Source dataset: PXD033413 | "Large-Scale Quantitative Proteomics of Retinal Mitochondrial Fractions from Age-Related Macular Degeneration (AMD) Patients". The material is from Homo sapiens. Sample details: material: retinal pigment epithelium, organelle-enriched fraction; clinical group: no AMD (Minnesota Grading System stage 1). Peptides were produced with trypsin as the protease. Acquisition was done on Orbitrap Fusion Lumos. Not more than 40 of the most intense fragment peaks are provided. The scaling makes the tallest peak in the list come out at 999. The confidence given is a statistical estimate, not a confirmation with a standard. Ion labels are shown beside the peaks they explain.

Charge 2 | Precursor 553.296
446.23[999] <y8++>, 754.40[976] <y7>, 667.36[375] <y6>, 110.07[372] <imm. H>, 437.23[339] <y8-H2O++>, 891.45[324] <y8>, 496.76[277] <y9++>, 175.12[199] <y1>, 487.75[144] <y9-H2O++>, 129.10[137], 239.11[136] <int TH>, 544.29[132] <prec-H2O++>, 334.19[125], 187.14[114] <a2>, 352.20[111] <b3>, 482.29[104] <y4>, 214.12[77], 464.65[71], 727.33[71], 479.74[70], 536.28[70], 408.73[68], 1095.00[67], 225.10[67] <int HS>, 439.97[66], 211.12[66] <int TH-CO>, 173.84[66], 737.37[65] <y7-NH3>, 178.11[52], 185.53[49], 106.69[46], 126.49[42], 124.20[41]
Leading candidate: ITHSNAGHLR
Conf.: high
Matched intensity: 81%; Backbone bonds with an ion: 6 of 9; From protein: G-protein-signaling modulator 1 (GPSM1, Q86YR5); Location: 578-587